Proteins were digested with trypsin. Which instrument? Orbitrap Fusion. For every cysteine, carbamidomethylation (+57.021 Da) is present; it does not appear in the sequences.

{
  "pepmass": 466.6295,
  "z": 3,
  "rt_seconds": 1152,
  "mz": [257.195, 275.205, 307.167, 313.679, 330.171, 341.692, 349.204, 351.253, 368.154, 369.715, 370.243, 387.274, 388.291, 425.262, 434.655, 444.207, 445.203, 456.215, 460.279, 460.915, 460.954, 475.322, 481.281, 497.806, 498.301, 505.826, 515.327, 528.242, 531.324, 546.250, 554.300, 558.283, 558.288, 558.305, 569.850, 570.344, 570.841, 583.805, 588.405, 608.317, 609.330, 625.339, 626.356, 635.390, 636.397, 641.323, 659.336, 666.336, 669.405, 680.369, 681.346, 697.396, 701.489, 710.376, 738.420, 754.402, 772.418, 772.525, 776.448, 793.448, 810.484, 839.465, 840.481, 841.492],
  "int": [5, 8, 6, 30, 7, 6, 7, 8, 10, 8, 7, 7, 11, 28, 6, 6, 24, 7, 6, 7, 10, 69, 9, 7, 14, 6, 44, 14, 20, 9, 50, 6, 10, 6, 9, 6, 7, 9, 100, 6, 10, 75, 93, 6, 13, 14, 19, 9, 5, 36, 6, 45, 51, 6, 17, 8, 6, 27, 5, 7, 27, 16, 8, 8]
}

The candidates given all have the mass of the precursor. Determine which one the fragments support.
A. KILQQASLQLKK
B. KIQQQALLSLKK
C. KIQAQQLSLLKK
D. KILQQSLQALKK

KIQQQALLSLKK, choice B. b and y ions matched in the spectrum: 3 for A, 15 for B, 10 for C and 3 for D.

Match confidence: 99%
Explained peaks:
588.405: y5
626.356: b5
475.322: y4
701.489: y6
697.396: b6
680.369: b6-NH3
313.679: b5++
810.484: b7
772.525: y7
498.301: b4
388.291: y3
460.954: precursor-NH3+++
609.330: b5-NH3
569.850: y10-H2O++
481.281: b4-NH3
275.205: y2
351.253: y6++
793.448: b7-NH3
349.204: b6++
456.215: QQQA internal
370.243: b3
570.841: y10-NH3++ M+1
635.390: y11++
570.344: y10-NH3++
505.826: y9-H2O++
257.195: y2-H2O
669.405: a6